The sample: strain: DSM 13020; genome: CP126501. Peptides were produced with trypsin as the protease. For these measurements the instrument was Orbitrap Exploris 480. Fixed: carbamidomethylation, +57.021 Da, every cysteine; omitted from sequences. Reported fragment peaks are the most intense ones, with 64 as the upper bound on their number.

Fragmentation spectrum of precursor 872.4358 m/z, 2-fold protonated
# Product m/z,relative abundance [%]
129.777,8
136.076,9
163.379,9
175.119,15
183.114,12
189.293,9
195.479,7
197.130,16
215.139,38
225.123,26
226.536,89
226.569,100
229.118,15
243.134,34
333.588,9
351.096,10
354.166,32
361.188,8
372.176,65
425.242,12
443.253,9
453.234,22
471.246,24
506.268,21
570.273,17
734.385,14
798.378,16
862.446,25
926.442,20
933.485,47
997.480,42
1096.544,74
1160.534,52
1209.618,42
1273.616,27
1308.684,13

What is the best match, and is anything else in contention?
ELEVLYAQLDTFM[Oxidation]R, 0.99

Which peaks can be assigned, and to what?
{"136.08": "immonium Y", "175.12": "y1+", "215.14": "a2+", "225.12": "b2-H2O+", "229.12": "int. EV", "243.13": "b2+", "354.17": "b3-H2O+", "372.18": "b3+", "443.25": "a4+", "453.23": "b4-H2O+", "471.25": "b4+", "570.27": "y4+", "734.39": "y6-CH4SO+", "798.38": "y6+", "862.45": "y7-CH4SO+", "926.44": "y7+", "933.49": "y8-CH4SO+", "997.48": "y8+", "1096.54": "y9-CH4SO+", "1160.53": "y9+", "1273.62": "y10+"}

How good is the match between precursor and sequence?
Error in ppm: +1.2 (calculated m/z 872.4347).

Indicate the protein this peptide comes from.
Carbohydrate ABC transporter substrate-binding protein, CUT1 family (SAMN02745226_00049, A0A1M7RR52), residues 33 to 46.

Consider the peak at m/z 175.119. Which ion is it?
m/z: 175.119 | Ion: y1+ | Description: the last residue (R), charge 1+

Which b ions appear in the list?
b2, b3 and b4.